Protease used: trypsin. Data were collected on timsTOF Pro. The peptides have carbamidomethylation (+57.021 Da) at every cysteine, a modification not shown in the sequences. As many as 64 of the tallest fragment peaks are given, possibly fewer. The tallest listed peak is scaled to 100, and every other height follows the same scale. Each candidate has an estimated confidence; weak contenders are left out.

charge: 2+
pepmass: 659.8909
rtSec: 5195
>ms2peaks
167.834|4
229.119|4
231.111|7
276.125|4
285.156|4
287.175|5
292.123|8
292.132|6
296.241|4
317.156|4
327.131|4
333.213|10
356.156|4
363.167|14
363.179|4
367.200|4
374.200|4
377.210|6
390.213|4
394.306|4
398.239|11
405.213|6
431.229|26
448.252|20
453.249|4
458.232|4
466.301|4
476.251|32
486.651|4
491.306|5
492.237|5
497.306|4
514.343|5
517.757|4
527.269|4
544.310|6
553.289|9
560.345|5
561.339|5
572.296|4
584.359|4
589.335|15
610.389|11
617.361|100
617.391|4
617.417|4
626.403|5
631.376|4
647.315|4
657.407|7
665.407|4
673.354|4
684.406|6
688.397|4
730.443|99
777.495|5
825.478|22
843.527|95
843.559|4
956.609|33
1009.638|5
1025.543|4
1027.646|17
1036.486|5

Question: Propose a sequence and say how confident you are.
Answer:
#1 SGFALLLGNLVSK - very high, 99%

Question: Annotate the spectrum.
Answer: y6 = 617.361, y7 = 730.443, y8 = 843.527, y9 = 956.609, b5 = 476.251, a5 = 448.252, y10 = 1027.646, b6 = 589.335, b4 = 363.167, int LLGN = 398.239, y3 = 333.213, b3 = 292.132, b7-H2O = 684.406, y10-H2O = 1009.638, a6 = 561.339, y5 = 560.345, b5-H2O = 458.232, int LGN = 285.156

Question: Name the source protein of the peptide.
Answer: Apolipoprotein B-100 isoform X1 (apobb.2, A0A9R0AKD4, Cyprinus carpio), residues 2291 to 2303.

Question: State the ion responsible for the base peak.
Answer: m/z 617.361 is identified as y6, representing the last 6 residues (GNLVSK), charge 1+.

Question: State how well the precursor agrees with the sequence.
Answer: Against the calculated m/z of 659.8901, the error is +1.2 ppm.

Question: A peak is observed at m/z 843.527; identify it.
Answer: Assignment for m/z 843.527: y8, i.e. the last 8 residues (LLGNLVSK), charge 1+.